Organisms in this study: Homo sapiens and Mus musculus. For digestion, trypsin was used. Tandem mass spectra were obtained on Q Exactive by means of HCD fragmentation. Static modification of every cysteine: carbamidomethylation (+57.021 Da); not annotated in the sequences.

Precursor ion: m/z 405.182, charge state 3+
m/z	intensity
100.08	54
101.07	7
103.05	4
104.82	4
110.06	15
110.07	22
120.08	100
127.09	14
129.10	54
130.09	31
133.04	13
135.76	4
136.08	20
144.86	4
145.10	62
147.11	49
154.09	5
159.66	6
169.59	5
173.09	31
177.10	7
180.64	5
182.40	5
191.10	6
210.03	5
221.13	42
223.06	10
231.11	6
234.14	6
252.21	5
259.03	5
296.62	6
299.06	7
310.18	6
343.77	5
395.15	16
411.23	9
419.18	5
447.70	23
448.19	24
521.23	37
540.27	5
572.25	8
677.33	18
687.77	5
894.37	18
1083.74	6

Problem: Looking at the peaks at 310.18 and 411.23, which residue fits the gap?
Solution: The residue matching the gap of 101.05 is threonine (T), residue mass 101.05.

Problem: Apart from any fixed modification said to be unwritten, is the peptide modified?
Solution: No reportable modification.

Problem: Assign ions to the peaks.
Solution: 110.07 is immonium H, 120.08 is immonium F, 129.10 is y1-H2O, 130.09 is y1-NH3, 133.04 is immonium C(cam), 136.08 is immonium Y, 145.10 is a2, 147.11 is y1, 173.09 is b2, 310.18 is y2, 411.23 is y3, 419.18 is y6++, 447.70 is y7++, 448.19 is y7++ 13C, 521.23 is y8++, 540.27 is y4, 677.33 is y5, 894.37 is y7

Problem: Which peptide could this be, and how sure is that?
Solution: ATFGCHETYK
Probability correct: 0.99

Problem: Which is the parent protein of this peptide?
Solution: Beta-2-glycoprotein 1 (Apoh, Q01339, Mus musculus), residues 230 to 239 (shared; other genes: 1).